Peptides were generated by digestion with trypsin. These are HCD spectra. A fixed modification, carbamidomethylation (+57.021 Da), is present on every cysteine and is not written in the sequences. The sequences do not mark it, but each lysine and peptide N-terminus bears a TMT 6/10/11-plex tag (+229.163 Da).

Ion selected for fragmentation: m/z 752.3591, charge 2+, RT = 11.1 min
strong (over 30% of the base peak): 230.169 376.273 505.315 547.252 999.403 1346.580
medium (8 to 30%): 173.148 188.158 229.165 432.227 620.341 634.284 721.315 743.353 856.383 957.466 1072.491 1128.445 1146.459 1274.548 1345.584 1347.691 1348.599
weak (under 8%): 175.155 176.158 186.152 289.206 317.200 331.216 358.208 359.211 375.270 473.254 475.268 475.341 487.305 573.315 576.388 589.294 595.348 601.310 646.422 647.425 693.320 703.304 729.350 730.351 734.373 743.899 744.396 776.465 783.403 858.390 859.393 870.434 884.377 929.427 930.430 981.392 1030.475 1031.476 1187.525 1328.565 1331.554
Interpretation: SDDSSYDEK
Probability: 99%
Not ruled out: none found
Modifications: only the fixed ones; Precursor mass error: -7.0 ppm; Observed mass: 1502.704 Da
Peak labels:
230.169 intact tag
289.206 a1
317.200 b1
376.273 y1
432.227 b2
487.305 y2-H2O
505.315 y2
547.252 b3
620.341 y3
634.284 b4
693.320 a5
703.304 b5-H2O
721.315 b5
743.353 precursor-H2O²⁺
783.403 y4
856.383 a6
870.434 y5
884.377 b6
957.466 y6
981.392 b7-H2O
999.403 b7
1072.491 y7
1128.445 b8
1187.525 y8